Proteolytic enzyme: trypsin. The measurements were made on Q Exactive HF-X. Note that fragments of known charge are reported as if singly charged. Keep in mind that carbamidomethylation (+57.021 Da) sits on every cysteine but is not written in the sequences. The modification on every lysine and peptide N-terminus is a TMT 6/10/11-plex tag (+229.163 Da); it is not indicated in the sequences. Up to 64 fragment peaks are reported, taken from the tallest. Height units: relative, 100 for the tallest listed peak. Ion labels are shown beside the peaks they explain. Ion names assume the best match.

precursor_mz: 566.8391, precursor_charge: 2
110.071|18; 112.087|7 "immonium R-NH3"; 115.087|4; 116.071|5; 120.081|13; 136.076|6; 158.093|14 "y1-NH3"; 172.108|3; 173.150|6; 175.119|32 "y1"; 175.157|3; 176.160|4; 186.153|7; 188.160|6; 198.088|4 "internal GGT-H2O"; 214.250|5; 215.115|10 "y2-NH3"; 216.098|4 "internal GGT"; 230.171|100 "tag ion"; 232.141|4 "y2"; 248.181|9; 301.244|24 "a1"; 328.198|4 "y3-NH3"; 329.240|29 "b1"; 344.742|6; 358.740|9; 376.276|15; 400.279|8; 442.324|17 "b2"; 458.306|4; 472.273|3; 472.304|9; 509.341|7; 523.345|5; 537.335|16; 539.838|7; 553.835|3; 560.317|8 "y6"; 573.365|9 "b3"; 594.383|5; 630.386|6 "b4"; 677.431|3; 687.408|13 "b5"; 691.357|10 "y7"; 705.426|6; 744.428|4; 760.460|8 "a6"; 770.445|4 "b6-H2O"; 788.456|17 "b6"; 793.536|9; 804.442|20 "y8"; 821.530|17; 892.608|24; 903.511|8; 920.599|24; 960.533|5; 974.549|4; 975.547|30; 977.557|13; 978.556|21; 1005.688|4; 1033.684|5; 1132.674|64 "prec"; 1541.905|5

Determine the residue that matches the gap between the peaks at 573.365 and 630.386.
The two peaks differ by 57.021; this matches glycine (G), residue mass 57.021.

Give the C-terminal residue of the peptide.
R (arginine).

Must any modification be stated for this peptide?
Modifications to report: none.

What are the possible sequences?
VLMGGTLGR
Estimated confidence: very high, 99%
Runners-up: n/a

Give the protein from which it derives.
Epithelial splicing regulatory protein 2 (ESRP2, Q9H6T0), residues 561 to 569.

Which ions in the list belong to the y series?
y1, y2, y6, y7 and y8.